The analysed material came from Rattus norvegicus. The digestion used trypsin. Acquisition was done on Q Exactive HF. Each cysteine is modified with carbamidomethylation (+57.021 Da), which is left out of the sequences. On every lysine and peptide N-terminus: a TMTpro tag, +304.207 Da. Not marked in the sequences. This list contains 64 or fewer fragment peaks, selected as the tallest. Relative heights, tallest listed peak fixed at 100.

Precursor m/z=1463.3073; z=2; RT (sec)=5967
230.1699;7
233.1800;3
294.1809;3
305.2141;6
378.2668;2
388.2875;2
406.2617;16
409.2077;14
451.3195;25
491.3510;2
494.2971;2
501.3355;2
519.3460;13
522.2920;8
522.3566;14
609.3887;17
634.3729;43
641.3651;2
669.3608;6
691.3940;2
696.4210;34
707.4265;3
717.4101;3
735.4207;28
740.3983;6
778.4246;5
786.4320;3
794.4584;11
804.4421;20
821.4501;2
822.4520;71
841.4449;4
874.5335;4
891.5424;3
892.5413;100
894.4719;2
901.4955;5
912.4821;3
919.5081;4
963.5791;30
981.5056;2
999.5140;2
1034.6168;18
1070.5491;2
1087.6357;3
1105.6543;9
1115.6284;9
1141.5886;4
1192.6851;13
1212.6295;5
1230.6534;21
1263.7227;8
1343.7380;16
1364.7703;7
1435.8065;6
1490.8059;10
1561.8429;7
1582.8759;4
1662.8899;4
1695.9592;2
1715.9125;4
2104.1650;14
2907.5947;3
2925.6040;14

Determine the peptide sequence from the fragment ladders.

The precursor sits at m/z 1463.3073 with charge 2+, so the neutral mass is 2924.600 Da.

Series: y; read from: C-terminus; start: water plus a proton (19.018):
y1 451.3195: +432.3017 = K(+304.21)
y2 522.3566: +71.0371 = A
y3 609.3887: +87.0321 = S
y4 696.4210: +87.0323 = S
y6 892.5413: +196.1203 = a mass that would fit P + V
y7 963.5791: +71.0378 = A
y8 1034.6168: +71.0377 = A
y9 1105.6543: +71.0375 = A
y10 1192.6851: +87.0308 = S
y11 1263.7227: +71.0376 = A
y12 1364.7703: +101.0476 = T
y13 1435.8065: +71.0362 = A
y14 1582.8759: +147.0694 = F
y15 1695.9592: +113.0833 = L/I
y ion 2104.1650: +408.2058 = an unread stretch
Last y ion to MH+: 821.44 = an unread stretch

b series read N-terminus first; origin at a proton (1.007):
b1 406.2617: +405.2544 = T with the terminal +304.21
b2 519.3460: +113.0843 = L/I
b3 634.3729: +115.0269 = D
b4 735.4207: +101.0478 = T
b5 822.4520: +87.0313 = S
b6 919.5081: +97.0561 = P
b8 1115.6284: +196.1203 = a mass that would fit P + V
b9 1230.6534: +115.0250 = D
b10 1343.7380: +113.0846 = L/I
b11 1490.8059: +147.0679 = F
b12 1561.8429: +71.0370 = A
b13 1662.8899: +101.0470 = T

That gives TLDTSP[196.1203]DLFATASAAA[196.1203]SSAK; these steps do not settle the rest. L stands for leucine or isoleucine, which have the same mass.

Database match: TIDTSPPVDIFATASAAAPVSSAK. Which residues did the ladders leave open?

- PV: calculated 196.121, observed 196.1203
- PV: calculated 196.121, observed 196.1203
The whole peptide comes to 2924.599 Da, against 2924.600 measured.

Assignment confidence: confident, 99%
Ion assignments:
y6: 892.54
b5: 822.45
b3: 634.37
y4: 696.42
y7: 963.58
b4: 735.42
y1: 451.32
b9: 1230.65
b5-18: 804.44
y8: 1034.62
y3: 609.39
b10: 1343.74
b1: 406.26
parent: 2925.60
y19: 2104.17
internal PPVD: 409.21
y2: 522.36
y10: 1192.69
b2: 519.35
a5: 794.46
b11: 1490.81
y9: 1105.65
b8: 1115.63
y11: 1263.72
internal PPVDI: 522.29
b12: 1561.84
y12: 1364.77
y13: 1435.81
internal PPVDIF: 669.36
intact tag: 305.21
b6-18: 901.50
y14: 1582.88
b6: 919.51
b14-18: 1715.91
y6-18: 874.53
b13: 1662.89
internal PPV: 294.18
b4-18: 717.41
a4: 707.43
y9-18: 1087.64
a2: 491.35
y15: 1695.96
b2-18: 501.34
a1: 378.27